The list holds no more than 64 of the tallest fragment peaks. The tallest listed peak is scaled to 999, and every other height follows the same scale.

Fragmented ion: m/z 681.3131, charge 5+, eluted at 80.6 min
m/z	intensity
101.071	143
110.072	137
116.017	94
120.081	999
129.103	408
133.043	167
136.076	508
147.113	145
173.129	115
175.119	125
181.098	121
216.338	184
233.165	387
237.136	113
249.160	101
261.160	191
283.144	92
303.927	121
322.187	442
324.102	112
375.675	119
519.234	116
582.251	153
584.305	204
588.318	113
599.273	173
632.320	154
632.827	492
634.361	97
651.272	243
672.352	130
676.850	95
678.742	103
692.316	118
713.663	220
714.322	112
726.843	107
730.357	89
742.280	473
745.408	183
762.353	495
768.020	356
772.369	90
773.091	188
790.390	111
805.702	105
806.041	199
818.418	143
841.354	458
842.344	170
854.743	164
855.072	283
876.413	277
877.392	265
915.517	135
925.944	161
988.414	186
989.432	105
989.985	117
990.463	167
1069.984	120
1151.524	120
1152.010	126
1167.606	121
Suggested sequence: HVTEDC(cam)VFIYC(cam)QVGDKPYWKDPNNDFR, probability 99%
Chemical formula: C152H216N40O46S2; Mass error: +1.7 ppm; Backbone bonds with an ion: 16 of 26; Protein's organism: Mus musculus; Order not shown by the fragments: H1-V2, T3-D5, G14-D15, K16-K20, P22-N24
Identified fragments: y(1) at 175.119, y(2) at 322.187, y(6) at 762.353, y(7) at 877.392, y(12)++ at 790.390, y(14)++ at 876.413, y(15)++ at 925.944, y(16)++ at 989.985, y(17)++ at 1069.984, y(17)+++ at 713.663, y(18)++ at 1151.524, y(18)+++ at 768.020, y(19)+++ at 805.702, y(20)+++ at 854.743, b(2) at 237.136, b(5) at 582.251, b(6) at 742.280, b(7) at 841.354, b(8) at 988.414, b(24)+++ at 989.432, internal FI-CO at 233.165, internal FI at 261.160, internal YC(cam) at 324.102, Imm-Q at 101.071, Imm-H at 110.072, Imm-F at 120.081, Imm-C(cam) at 133.043, Imm-Y at 136.076, y(19)+++ iso1 at 806.041, y(20)+++ iso1 at 855.072

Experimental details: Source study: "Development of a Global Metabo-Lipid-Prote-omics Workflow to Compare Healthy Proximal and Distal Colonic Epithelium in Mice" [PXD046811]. This sample is of Mus musculus origin. The sample: genotype: wild type; health: healthy. The protease here was trypsin. Acquired on Q Exactive HF-X with HCD.